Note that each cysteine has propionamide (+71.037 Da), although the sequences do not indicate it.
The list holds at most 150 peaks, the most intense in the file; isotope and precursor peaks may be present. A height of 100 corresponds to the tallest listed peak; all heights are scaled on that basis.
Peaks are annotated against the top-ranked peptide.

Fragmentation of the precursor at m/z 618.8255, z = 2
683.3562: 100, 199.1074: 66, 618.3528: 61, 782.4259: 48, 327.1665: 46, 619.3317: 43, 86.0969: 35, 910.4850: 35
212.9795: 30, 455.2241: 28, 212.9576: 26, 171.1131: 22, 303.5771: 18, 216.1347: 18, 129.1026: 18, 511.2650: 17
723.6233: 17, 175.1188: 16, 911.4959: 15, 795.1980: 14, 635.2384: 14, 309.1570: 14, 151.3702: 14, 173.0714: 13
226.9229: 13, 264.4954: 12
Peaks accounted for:
175.1188	y(1) +R
683.3562	y(7)
782.4259	y(8) +V
910.4850	y(9) +Q
199.1074	b(2) +(fo)-GL
327.1665	b(3) +Q
455.2241	b(4) +Q
511.2650	y(10)-NH3^2+
309.1570	b(3)-H2O
171.1131	a(2)
86.0969	imm L/I
911.4959	y(9) 13C
Ranking:
  (fo)-GLQQVSGHGGLR [tentative]
Precursor neutral mass: 1235.636 Da

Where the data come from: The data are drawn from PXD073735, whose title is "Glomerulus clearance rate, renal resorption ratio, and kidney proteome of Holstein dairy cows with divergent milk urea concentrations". The sample was sourced from Bos taurus. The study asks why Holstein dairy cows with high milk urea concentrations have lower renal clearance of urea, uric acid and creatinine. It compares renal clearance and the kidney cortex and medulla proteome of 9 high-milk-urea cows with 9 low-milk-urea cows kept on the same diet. Conditions of this sample: strain: German Holstein; material: kidney cortex and medulla; medium: total mixed ration, 15% crude protein. Proteolytic enzyme: trypsin. What were the spectra measured on? Q Exactive HF.